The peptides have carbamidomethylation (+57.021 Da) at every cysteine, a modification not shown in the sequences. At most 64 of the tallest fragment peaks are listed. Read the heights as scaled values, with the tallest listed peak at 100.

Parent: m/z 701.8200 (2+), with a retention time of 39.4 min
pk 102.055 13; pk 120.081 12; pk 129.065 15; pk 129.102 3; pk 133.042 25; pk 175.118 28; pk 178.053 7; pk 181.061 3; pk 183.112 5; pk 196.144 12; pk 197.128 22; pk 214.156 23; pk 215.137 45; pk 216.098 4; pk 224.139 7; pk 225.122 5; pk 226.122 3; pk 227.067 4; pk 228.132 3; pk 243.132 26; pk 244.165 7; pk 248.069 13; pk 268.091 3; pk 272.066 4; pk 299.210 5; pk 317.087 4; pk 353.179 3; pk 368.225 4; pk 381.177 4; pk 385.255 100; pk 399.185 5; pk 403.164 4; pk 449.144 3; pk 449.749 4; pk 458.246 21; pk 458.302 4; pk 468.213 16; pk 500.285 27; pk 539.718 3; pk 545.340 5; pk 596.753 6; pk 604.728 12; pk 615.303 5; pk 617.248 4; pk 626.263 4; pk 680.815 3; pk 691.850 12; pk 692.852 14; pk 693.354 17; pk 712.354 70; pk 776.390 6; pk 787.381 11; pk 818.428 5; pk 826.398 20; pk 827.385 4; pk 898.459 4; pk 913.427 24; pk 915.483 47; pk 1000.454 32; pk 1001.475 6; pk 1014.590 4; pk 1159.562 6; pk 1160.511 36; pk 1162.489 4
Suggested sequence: IECSSNPDDPIR (90%)
Theoretical neutral mass: 1401.6194 Da
Precursor error: +4.3 ppm
Share of listed intensity explained: 56%
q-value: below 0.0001
Source protein: Transcriptional regulatory protein SIN3 (SIN3, P22579)
Residues: 290-301
Species: Saccharomyces cerevisiae
Assignments:
175.118 y1 +R
385.255 y3 +PI
500.285 y4 +D
615.303 y5 +D
712.354 y6 +P
826.398 y7 +N
913.427 y8 +S
1000.454 y9 +S
1160.511 y10 +C
243.132 b2 +IE
403.164 b3 +C
368.225 y3-NH3
225.122 b2-H2O
215.137 a2
248.069 internal CS
449.144 internal CSSN
102.055 imm(E)
133.042 imm(C(cam))

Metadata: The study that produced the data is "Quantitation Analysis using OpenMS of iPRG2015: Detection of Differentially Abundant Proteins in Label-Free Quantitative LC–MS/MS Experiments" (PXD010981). Species: Saccharomyces cerevisiae. Experimental condition: strain: S288c (ATCC 204508); material: tryptic digest of whole cells with spiked-in protein digests; spike-in mixture: sample 1. The protein sample was treated with trypsin for digestion. Fragmentation by HCD; spectra measured on Q Exactive.